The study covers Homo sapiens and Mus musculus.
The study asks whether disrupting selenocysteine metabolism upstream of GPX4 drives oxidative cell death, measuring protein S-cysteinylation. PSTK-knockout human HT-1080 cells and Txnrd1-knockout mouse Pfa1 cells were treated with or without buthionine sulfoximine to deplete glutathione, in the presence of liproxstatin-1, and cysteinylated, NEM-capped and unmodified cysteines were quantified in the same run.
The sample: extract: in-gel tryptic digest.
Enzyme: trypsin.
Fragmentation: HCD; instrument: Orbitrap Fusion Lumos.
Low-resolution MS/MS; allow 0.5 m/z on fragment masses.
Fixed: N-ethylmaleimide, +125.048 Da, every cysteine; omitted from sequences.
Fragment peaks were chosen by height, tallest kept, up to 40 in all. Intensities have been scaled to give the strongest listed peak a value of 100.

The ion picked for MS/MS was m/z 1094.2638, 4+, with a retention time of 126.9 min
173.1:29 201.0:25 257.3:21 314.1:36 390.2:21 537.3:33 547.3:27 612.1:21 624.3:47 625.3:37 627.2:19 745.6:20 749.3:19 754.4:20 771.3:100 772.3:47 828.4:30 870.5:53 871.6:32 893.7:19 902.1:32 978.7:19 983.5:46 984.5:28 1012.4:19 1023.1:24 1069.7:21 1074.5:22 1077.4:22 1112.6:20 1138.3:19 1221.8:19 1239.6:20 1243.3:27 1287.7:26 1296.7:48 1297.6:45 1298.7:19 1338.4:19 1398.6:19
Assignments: {"y3": 390.2, "y4": 537.3, "y5": 624.3, "y6": 771.3, "y7": 870.5, "y8": 983.5, "y10": 1239.6, "y11": 1296.7, "b2": 201.0, "y6-NH3": 754.4, "y21-H2O++": 1221.8, "a2": 173.1, "a7": 749.3, "y6 isotope": 772.3, "y7 isotope": 871.6, "y8 isotope": 984.5, "y11 isotope": 1297.6}
Top candidate: SIDSNPYDTDKM(ox)AAEFIQQFNNQAFSVGQQLVFSFNEK
Confidence: 0.60
Competing matches: something unlisted 0.40
Observed mass: 4373.026 Da